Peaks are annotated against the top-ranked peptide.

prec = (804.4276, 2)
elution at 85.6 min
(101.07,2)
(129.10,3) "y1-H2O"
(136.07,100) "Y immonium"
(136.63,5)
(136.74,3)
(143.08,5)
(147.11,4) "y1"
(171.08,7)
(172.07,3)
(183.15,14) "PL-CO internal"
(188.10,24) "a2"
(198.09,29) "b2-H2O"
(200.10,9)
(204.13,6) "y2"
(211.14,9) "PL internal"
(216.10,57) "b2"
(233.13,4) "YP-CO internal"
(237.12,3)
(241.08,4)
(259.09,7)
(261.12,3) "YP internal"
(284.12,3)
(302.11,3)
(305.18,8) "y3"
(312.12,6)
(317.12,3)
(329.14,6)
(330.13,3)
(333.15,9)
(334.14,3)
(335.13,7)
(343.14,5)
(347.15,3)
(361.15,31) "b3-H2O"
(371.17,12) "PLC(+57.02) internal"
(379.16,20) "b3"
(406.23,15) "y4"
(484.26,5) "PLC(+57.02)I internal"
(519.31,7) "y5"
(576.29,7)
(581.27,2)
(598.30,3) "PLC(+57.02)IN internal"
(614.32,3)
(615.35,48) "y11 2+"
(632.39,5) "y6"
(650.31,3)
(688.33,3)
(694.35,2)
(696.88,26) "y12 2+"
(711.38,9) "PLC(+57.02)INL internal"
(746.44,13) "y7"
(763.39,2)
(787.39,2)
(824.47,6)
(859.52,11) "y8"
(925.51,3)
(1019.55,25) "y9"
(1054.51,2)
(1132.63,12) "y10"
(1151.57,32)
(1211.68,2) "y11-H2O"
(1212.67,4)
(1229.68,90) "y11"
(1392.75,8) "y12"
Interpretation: NTYPLC(+57.02)INLLTTGK
Est. probability: 99%
Other contenders: none found
Modified residues: carbamidomethylation on C6
Molecular formula: C71H118N18O22S
Monoisotopic mass: 1606.8389 Da
Backbone bonds with an ion: 12 of 13
Source protein: Enoyl reductase (ER) domain-containing protein (AXG93_2528s2020, A0A176WPT1)
Residues: 317-330
Species: Marchantia polymorpha

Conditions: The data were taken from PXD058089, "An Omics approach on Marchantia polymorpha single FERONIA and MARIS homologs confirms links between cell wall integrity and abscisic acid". Sample source (organism): Marchantia polymorpha. Sample details: run type: fraction series; material: thallus with rhizoids; pooled conditions: Tak-1, Tak-2, Mpfer-1, Mpmri-1; extract: strong cation exchange fractionation; fraction: SCX fraction 7. Cleaved with trypsin. MS instrument: Q Exactive Plus | fragmentation: HCD.